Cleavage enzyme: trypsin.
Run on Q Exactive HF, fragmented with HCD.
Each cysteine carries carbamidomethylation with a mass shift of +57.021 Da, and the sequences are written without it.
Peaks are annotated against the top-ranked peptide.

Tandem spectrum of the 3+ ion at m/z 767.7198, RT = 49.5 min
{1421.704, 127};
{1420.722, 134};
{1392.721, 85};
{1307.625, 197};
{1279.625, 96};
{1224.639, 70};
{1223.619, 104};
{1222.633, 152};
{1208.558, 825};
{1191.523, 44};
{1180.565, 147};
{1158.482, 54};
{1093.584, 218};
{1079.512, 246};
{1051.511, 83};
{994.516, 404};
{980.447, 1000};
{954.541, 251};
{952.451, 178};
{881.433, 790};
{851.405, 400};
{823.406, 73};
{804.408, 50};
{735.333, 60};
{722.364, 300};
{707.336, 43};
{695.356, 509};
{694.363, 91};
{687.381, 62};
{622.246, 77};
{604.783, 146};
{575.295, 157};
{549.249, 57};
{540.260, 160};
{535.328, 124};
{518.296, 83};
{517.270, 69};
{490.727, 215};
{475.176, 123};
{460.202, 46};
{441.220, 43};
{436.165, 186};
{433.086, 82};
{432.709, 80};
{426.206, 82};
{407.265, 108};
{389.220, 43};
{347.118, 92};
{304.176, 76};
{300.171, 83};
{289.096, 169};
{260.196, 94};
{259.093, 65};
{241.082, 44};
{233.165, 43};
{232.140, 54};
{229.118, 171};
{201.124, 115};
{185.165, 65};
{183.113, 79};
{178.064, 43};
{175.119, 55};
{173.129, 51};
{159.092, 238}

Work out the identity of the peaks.
260.196 = y(2); 407.265 = y(3); 535.328 = y(4); 695.356 = y(5); 881.433 = y(6); 441.220 = y(6) 2+; 994.516 = y(7); 1093.584 = y(8); 1222.633 = y(9); 304.176 = b(2); 575.295 = b(5); 722.364 = b(6); 851.405 = b(7); 426.206 = b(7) 2+; 980.447 = b(8); 490.727 = b(8) 2+; 1079.512 = b(9); 540.260 = b(9) 2+; 1208.558 = b(10); 604.783 = b(10) 2+; 1307.625 = b(11); 1420.722 = b(12); 518.296 = y(4)-NH3; 432.709 = y(6)-NH3 2+; 1191.523 = b(10)-NH3; 694.363 = a(6); 823.406 = a(7); 952.451 = a(8); 1180.565 = a(10); 1279.625 = a(11); 1392.721 = a(12); 201.124 = internal EV-CO; 229.118 = internal EV; 241.082 = internal EE-H2O; 259.093 = internal EE; 289.096 = internal CQ; 300.171 = internal LW; 347.118 = internal WC; 389.220 = internal QFL; 436.165 = internal CQF; 460.202 = internal LWC; 475.176 = internal WCQ; 549.249 = internal CQFL; 622.246 = internal WCQF; 159.092 = immonium W

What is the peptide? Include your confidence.
RFPSSFEEVEVLWCQFLK (prob. 99%)